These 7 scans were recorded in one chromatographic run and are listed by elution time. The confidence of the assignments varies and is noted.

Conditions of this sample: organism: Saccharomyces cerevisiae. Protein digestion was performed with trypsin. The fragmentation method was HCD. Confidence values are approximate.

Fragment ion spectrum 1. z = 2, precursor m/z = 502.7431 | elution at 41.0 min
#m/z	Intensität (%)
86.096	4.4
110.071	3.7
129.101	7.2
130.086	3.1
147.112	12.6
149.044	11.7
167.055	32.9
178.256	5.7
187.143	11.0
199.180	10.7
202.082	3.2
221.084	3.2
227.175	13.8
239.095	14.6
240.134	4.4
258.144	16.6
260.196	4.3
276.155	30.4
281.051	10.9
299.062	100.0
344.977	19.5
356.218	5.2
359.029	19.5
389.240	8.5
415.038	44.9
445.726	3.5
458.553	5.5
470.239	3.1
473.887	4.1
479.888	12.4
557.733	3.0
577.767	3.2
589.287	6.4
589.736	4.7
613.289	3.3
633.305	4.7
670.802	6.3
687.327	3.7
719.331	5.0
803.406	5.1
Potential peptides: {"NSGIYHGEK": 0.99}
Calculated mass: 1003.4723 Da | Precursor mass error: -0.7 ppm
Matched peaks: immonium L/I at 86.096; immonium H at 110.071; y1-H2O at 129.101; y1-NH3 at 130.086; y1 at 147.112; b2 at 202.082; y2-H2O at 258.144; y2 at 276.155; y8²⁺ at 445.726; y4 at 470.239; y5 at 633.305; y7 at 803.406

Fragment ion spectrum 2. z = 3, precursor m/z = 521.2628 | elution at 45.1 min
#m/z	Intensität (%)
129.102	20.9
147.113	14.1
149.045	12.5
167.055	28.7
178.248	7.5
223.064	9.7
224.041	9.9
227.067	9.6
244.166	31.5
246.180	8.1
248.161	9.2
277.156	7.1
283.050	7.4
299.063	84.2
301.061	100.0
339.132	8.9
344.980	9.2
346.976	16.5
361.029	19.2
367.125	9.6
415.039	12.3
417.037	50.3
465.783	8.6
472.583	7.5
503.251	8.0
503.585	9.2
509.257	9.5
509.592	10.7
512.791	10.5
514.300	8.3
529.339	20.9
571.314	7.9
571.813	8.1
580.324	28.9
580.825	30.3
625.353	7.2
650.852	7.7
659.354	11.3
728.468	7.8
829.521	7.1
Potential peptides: {"EN[+0.9840]GTDNTTAKPLATK": 0.90}
Calculated mass: 1560.7631 Da | Precursor mass error: +2.2 ppm
Matched peaks: y1-H2O at 129.102; y1 at 147.113; b2-H2O at 227.067; y2 at 248.161; y9²⁺ at 465.783; y10-NH3²⁺ at 514.300; y5 at 529.339; y11-H2O²⁺ at 571.314; y11-NH3²⁺ at 571.813; y11²⁺ at 580.324; y11²⁺ iso1 at 580.825; y13-NH3²⁺ at 650.852; y13²⁺ at 659.354; y7 at 728.468; y8 at 829.521

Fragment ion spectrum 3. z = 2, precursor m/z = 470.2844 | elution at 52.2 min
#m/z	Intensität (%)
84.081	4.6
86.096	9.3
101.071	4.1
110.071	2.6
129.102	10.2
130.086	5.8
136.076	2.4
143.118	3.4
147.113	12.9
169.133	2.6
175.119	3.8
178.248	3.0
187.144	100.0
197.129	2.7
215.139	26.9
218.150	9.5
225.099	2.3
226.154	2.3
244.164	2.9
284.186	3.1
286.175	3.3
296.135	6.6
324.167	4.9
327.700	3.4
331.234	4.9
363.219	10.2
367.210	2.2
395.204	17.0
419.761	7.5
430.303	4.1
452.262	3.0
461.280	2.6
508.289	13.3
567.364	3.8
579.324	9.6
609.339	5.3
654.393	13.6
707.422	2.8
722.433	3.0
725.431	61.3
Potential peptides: {"TLASHVIAK": 0.99}
Calculated mass: 938.5549 Da | Precursor mass error: -0.7 ppm
Matched peaks: immonium K-NH3 at 84.081; immonium L/I at 86.096; immonium H at 110.071; y1-H2O at 129.102; y1-NH3 at 130.086; y1 at 147.113; a2 at 187.144; b2-H2O at 197.129; b2 at 215.139; y2 at 218.150; int. SH at 225.099; y5²⁺ at 284.186; b3 at 286.175; int. ASH at 296.135; int. SHV at 324.167; y6²⁺ at 327.700; y3 at 331.234; y7²⁺ at 363.219; int. ASHV at 395.204; y8²⁺ at 419.761; y4 at 430.303; precursor-H2O²⁺ at 461.280; y5 at 567.364; b6 at 609.339; y6 at 654.393; y7-H2O at 707.422; y7 at 725.431

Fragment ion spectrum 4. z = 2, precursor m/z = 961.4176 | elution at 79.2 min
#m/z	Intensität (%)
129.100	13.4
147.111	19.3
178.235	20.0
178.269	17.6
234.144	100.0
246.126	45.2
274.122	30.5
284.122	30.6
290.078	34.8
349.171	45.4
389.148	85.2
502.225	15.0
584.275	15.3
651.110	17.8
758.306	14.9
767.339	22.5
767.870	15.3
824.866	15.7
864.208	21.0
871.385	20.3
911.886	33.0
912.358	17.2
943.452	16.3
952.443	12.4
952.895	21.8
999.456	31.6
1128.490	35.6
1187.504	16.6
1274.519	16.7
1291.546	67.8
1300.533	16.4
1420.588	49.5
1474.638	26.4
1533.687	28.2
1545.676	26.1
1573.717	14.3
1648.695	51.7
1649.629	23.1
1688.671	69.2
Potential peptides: {"VC[+71.0371]DIEYEQLC[+71.0371]NVDSK plus a sodium ion in place of a proton (+21.982 Da), site not determined": 0.40, "another sequence or form": 0.60}
Matched peaks: y1-H2O at 129.100; y1 at 147.111; y2 at 234.144; a2 at 246.126; b2 at 274.122; int. C[+71.0371]D at 290.078; b3 at 389.148; b4 at 502.225; y5 at 584.275; y6 at 758.306; y12²⁺ at 767.339; y13²⁺ at 824.866; y7 at 871.385; y14²⁺ at 911.886; precursor-NH3²⁺ at 952.895; y8 at 999.456; y9 at 1128.490; y10-NH3 at 1274.519; y10 at 1291.546; y11 at 1420.588; y12 at 1533.687; y13 at 1648.695; b13 at 1688.671

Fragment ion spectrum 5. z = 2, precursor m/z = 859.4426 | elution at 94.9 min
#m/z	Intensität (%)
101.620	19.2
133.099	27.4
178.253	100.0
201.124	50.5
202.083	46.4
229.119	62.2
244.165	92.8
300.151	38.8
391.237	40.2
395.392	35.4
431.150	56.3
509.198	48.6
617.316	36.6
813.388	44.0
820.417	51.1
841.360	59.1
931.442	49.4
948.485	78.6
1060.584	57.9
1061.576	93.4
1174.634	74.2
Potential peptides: {"SNNDLLLQNN[+0.9840]ISFPK": 0.60, "SNNDLLLQN[+0.9840]NISFPK": 0.35}
Matched peaks, assuming the first: int. IS at 201.124; b2 at 202.083; int. DL at 229.119; y2 at 244.165; y3 at 391.237; b4 at 431.150; y7 at 820.417; y8-NH3 at 931.442; y8 at 948.485; y9 at 1061.576; y10 at 1174.634

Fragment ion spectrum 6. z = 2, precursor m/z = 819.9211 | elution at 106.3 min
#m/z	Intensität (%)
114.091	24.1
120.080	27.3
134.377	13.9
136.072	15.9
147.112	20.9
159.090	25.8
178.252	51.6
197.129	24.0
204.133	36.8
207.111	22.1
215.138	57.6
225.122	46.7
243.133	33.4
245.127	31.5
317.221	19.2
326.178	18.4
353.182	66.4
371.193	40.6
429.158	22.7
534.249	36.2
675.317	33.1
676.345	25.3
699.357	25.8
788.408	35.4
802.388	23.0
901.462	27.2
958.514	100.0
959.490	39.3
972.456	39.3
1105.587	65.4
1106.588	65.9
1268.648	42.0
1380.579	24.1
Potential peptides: {"[+42.0106]-VTQYFGLLNEDLGK": 0.90}
Calculated mass: 1637.8301 Da | Precursor mass error: -1.5 ppm
Matched peaks: a1 at 114.091; immonium F at 120.080; y1 at 147.112; y2 at 204.133; a2 at 215.138; b2-H2O at 225.122; b2 at 243.133; y3 at 317.221; b3-H2O at 353.182; b3 at 371.193; b4 at 534.249; y7 at 788.408; y9 at 958.514; y10 at 1105.587; y10 iso1 at 1106.588; y11 at 1268.648

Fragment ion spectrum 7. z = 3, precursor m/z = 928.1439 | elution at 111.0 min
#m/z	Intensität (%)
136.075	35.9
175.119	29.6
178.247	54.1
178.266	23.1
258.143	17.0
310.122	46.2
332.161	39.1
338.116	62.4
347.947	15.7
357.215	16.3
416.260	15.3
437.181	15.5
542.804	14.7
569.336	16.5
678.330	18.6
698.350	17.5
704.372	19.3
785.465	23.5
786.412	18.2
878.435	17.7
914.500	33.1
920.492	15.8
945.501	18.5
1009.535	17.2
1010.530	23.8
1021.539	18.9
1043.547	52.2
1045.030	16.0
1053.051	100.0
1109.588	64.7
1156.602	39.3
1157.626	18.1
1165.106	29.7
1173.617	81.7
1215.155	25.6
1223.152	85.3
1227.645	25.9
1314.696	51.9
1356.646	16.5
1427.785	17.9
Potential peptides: no reliable match